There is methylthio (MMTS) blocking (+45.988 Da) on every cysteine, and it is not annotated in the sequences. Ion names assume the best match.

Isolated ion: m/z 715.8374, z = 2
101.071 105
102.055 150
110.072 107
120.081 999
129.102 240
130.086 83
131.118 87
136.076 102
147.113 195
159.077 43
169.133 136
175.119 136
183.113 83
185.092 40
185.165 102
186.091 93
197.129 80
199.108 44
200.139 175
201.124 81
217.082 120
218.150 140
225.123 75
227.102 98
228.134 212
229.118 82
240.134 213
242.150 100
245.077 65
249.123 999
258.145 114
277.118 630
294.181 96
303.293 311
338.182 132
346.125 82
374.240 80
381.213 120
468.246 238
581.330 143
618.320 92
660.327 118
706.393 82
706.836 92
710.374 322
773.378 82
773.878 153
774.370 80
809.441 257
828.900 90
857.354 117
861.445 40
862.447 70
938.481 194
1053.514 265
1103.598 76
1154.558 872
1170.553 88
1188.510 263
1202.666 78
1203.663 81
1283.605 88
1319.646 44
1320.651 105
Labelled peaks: 147.113 = y_1, 218.150 = y_2, 381.213 = y_3, 468.246 = y_4, 581.330 = y_5, 710.374 = y_6, 809.441 = y_7, 938.481 = y_8, 1053.514 = y_9, 1154.558 = y_10, 1283.605 = y_11, 277.118 = b_2, 129.102 = y_1-H2O, 130.086 = y_1-NH3, 200.139 = y_2-H2O, 201.124 = y_2-NH3, 249.123 = a_2, 706.836 = p-H2O++, 217.082 = internal-TD, 229.118 = internal-EV, 245.077 = internal-DE, 346.125 = internal-ETD, 102.055 = imm(E), 120.081 = imm(F), 136.076 = imm(Y)
Possible sequences:
1. FETDEVELSYAK 99%
Modified residues: none | Chemical formula: C64H95N13O24 | Calculated monoisotopic mass: 1429.6613 Da | Error: -0.7 ppm | Bond coverage: 11 of 11 | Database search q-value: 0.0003 | Species: Mus musculus

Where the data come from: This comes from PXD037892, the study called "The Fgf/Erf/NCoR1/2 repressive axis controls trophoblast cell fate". Source organism: Mus musculus. Sample conditions: strain: TSGFP trophoblast stem cell line; material: trophoblast stem cells; genotype: Tbl1x-3xFlag overexpression; treatment: PD0325901; dose: 3 µM; extract: anti-FLAG co-immunoprecipitation of nuclear extract, on-bead digest; method: Q Exactive HF. Proteins were proteolysed with trypsin. Fragmentation was carried out by HCD.